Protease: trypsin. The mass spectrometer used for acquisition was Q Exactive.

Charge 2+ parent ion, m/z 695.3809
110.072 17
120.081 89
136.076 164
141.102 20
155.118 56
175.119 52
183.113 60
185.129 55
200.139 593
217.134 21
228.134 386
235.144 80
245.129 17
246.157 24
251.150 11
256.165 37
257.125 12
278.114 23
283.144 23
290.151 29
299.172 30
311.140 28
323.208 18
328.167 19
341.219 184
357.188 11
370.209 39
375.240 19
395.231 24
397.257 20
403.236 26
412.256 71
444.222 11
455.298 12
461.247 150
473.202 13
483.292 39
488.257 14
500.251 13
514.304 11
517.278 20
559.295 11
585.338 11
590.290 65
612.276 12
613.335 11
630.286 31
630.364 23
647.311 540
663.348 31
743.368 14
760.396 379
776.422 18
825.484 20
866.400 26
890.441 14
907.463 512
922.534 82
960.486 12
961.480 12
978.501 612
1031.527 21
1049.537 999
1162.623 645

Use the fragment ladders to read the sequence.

The neutral mass of the precursor (m/z 695.3809, 2+) is 1388.747 Da.

The y series goes from the C-terminus, and its starting value is water plus a proton (19.018):
y1 175.119: +156.101 = R
y2 246.157: +71.038 = A
y4 461.247: +215.090 = a gap that could be N + T, or Q + S
y5 590.290: +129.043 = E
y6 647.311: +57.021 = G
y7 760.396: +113.085 = L/I
y8 907.463: +147.067 = F
y9 978.501: +71.038 = A
y10 1049.537: +71.036 = A
y11 1162.623: +113.086 = L/I
Last y ion to whole peptide (MH+): 227.13 = a gap that could be A + R, or L/I + N, or Q + V

b ladder, read from the N-terminal end, beginning with a proton (1.007):
b2 228.134: +227.127 = a gap that could be A + R, or L/I + N, or Q + V
b3 341.219: +113.085 = L/I
b4 412.256: +71.037 = A
b5 483.292: +71.036 = A
b6 630.364: +147.072 = F

What the steps support is <gap 227.127>LAAFLGE<gap 215.090>AR; they leave the rest open. I and L are not distinguished.

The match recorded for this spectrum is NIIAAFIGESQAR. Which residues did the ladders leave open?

227.127: NI, 227.127 by calculation
215.090: SQ, 215.091 by calculation
Total: 1388.741 Da calculated, 1388.747 Da from the precursor.

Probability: 0.99
Labelled peaks: 120.08 -> Imm-F, 175.12 -> y1, 185.13 -> internal IA, 200.14 -> a2, 228.13 -> b2, 246.16 -> y2, 256.17 -> internal IAA, 290.15 -> internal AAF, 323.21 -> b3-H2O, 341.22 -> b3, 357.19 -> y3-NH3, 395.23 -> b4-NH3, 403.24 -> internal IAAF, 412.26 -> b4, 444.22 -> y4-NH3, 455.30 -> a5, 461.25 -> y4, 483.29 -> b5, 590.29 -> y5, 613.34 -> b6-NH3, 630.29 -> y6-NH3, 630.36 -> b6, 647.31 -> y6, 743.37 -> y7-NH3, 760.40 -> y7, 890.44 -> y8-NH3, 907.46 -> y8, 960.49 -> y9-H2O, 961.48 -> y9-NH3, 978.50 -> y9, 1031.53 -> y10-H2O, 1049.54 -> y10, 1162.62 -> y11
Further peaks fit a co-eluting peptide: DGSNVMADMAVQC[Carbamidomethyl]FAGNAAR, charge 3, m/z 695.64; its peaks: 473.20 -> b5, 488.26 -> y5, 559.30 -> y6, 866.40 -> y8